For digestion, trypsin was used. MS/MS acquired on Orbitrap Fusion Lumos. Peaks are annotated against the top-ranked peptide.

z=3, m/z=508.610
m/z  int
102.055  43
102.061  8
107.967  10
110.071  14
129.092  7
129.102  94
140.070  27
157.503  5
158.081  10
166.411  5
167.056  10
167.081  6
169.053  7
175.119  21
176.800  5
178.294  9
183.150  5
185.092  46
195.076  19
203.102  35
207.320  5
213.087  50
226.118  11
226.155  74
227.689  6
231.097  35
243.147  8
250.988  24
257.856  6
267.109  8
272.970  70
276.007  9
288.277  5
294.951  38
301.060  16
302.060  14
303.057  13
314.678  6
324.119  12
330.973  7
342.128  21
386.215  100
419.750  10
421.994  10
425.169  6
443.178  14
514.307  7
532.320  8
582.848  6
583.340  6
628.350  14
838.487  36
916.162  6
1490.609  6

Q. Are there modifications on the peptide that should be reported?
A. No, none.

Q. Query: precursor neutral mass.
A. The value is 1522.808 Da, the product of (m/z − 1.00728) and 3.

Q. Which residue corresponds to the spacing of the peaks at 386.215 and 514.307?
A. Measured gap 128.092 versus residue mass 128.095: a match to lysine (K).

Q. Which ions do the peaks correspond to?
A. 175.119 -> y1, 386.215 -> y3, 514.307 -> y4, 628.350 -> y5, 314.678 -> y5++, 838.487 -> y7, 419.750 -> y7++, 532.320 -> y9++, 582.848 -> y10++, 231.097 -> b2, 213.087 -> b2-H2O, 342.128 -> b3-H2O, 443.178 -> b4-H2O, 102.055 -> a1, 203.102 -> a2

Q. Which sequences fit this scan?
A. ETETPKPINKPNR [0.99]

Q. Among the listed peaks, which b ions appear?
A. b2.

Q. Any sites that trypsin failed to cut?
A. It has none.